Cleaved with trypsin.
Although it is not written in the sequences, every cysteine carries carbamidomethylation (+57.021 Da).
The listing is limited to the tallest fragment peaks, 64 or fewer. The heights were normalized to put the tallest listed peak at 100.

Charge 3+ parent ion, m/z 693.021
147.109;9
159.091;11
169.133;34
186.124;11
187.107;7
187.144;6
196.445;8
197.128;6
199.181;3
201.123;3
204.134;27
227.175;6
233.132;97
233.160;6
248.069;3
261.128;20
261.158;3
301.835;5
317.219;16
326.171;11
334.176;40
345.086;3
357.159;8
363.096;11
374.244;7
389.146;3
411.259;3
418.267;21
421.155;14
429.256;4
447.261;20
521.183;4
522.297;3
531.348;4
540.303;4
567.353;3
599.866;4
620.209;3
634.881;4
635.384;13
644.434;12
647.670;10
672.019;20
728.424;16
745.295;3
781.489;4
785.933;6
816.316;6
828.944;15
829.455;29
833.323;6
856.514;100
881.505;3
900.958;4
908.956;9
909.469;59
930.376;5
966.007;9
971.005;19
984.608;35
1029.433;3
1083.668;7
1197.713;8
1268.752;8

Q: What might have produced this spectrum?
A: M(ox)LCSDWANVKPDIITLGK (near certain)

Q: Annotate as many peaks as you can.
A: y2 (204.134), y3 (317.219), y4 (418.267), y5 (531.348), y6 (644.434), y8 (856.514), y9 (984.608), y10 (1083.668), y11 (1197.713), y12 (1268.752), y12²⁺ (634.881), y15²⁺ (828.944), y16²⁺ (908.956), b2 (261.128), b3 (421.155), y2-H2O (186.124), y2-NH3 (187.107), y4-NH3²⁺ (201.123), b2-CH4SO (197.128), b3-CH4SO (357.159), b6-CH4SO (745.295), b8-CH4SO (930.376), a2 (233.132), int II-CO (199.181), int II (227.175), int CS (248.069), int PDI (326.171), int CSD-H2O (345.086), int CSD (363.096), int SDW (389.146), int PDIIT (540.303), imm. W (159.091)

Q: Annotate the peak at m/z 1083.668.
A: Ion y10 is the peak at m/z 1083.668: the last 10 residues (VKPDIITLGK), charge 1+.